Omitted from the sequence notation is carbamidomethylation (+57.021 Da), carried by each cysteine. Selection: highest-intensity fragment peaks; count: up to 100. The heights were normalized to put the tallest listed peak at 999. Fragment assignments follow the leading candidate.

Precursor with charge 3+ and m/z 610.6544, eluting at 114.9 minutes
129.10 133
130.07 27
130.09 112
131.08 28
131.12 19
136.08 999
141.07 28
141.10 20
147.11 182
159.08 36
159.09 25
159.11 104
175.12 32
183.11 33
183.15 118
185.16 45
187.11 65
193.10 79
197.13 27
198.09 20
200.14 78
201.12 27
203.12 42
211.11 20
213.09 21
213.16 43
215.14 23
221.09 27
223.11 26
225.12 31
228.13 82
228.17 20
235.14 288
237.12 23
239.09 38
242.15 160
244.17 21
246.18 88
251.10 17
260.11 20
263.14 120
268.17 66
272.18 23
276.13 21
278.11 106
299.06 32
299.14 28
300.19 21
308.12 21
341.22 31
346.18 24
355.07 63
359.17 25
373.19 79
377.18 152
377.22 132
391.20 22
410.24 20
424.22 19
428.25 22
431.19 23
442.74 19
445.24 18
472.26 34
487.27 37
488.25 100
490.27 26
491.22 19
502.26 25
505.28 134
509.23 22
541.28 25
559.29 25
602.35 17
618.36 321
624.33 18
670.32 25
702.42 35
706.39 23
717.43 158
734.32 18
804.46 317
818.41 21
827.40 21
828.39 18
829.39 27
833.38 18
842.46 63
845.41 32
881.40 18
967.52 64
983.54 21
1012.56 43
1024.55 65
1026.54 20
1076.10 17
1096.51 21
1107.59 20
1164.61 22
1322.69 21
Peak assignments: 147.11 y(1)+, 246.18 y(2)+, 377.22 y(3)+, 505.28 y(4)+, 618.36 y(5)+, 717.43 y(6)+, 804.46 y(7)+, 967.52 y(8)+, 1024.55 y(9)+, 263.14 b(2)+, 377.18 b(3)+, 490.27 b(4)+, 129.10 y(1)-H2O+, 130.09 y(1)-NH3+, 228.17 y(2)-H2O+, 487.27 y(4)-H2O+, 488.25 y(4)-NH3+, 1107.59 y(10)-H2O+, 1164.61 y(11)-H2O+, 359.17 b(3)-H2O+, 472.26 b(4)-H2O+, 845.41 b(9)-H2O+, 235.14 a(2)+, 131.08 int GT-CO, 141.07 int GT-H2O, 159.08 int GT, 159.11 int SV-CO, 185.16 int VL-CO, 187.11 int SV, 193.10 int GY-CO, 200.14 int NL-CO, 213.16 int VL, 221.09 int GY, 223.11 int YS-CO, 228.13 int NL, 242.15 int LQ, 251.10 int YS, 260.11 int QM, 278.11 int YN, 300.19 int SVL, 308.12 int GYS, 341.22 int VLQ, 373.19 int LQM, 391.20 int YNL, 428.25 int SVLQ, 136.08 imm. Y
First choice: VYNLGTGTGYSVLQMVK (very strong, 99%)
Modified residues: none
Molecular formula: C82H132N20O25S
Calculated monoisotopic mass: 1828.9393 Da
Share of listed intensity explained: 76%
Organism: Dicentrarchus labrax
Measured neutral mass: 1828.941 Da

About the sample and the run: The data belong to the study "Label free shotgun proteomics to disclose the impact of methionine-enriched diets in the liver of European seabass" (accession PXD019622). The sample material stems from Dicentrarchus labrax. The enzyme used for digestion was trypsin. Source instrument: Q Exactive.